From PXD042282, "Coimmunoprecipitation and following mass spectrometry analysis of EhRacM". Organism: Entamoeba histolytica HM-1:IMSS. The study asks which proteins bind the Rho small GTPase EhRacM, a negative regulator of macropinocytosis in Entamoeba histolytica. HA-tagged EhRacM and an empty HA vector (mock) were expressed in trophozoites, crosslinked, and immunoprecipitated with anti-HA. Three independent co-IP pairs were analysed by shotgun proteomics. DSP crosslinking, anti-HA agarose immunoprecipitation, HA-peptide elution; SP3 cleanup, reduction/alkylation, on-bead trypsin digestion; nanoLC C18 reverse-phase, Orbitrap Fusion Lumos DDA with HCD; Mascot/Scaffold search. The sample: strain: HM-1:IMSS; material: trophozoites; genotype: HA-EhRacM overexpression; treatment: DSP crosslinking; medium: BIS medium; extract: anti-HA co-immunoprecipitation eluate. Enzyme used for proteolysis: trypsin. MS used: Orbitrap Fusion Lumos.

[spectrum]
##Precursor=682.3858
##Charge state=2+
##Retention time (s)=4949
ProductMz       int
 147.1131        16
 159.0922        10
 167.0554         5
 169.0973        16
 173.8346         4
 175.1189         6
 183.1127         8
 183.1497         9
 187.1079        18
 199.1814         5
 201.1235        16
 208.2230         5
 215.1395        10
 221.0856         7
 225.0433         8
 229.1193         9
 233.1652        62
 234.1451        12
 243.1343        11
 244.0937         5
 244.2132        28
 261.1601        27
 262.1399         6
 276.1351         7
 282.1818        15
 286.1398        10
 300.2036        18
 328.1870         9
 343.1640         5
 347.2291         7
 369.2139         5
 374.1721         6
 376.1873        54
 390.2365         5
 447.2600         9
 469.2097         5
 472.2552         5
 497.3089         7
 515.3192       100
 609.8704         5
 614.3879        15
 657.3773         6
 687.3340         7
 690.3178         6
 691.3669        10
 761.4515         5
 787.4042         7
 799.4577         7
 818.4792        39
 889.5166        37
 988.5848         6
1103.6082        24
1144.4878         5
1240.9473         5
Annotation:
147.1131 y_1
169.0973 internal PA
183.1127 internal LS-H2O
201.1235 internal LS
229.1193 internal LD
233.1652 a_2
234.1451 y_2
261.1601 b_2
276.1351 internal AGF
282.1818 internal PAL
286.1398 internal DVA
328.1870 internal LDV
343.1640 internal DVAG
347.2291 y_3
369.2139 internal PALS
376.1873 b_3
497.3089 y_5-H2O
515.3192 y_5
614.3879 y_6
761.4515 y_7
818.4792 y_8
889.5166 y_9
988.5848 y_10
1103.6082 y_11
First choice: FLDVAGFVPALSK, probability 0.99
Mods: none | Formula: C66H102N14O17 | Precursor error: +1.7 ppm | Share of listed intensity explained: 68% | From protein: Strumpellin (EHI_045500, C4LTG1) | Location: 972-984 | Neutral mass: 1362.757 Da | Residues whose order the peaks leave open: F1-L2, P9-A10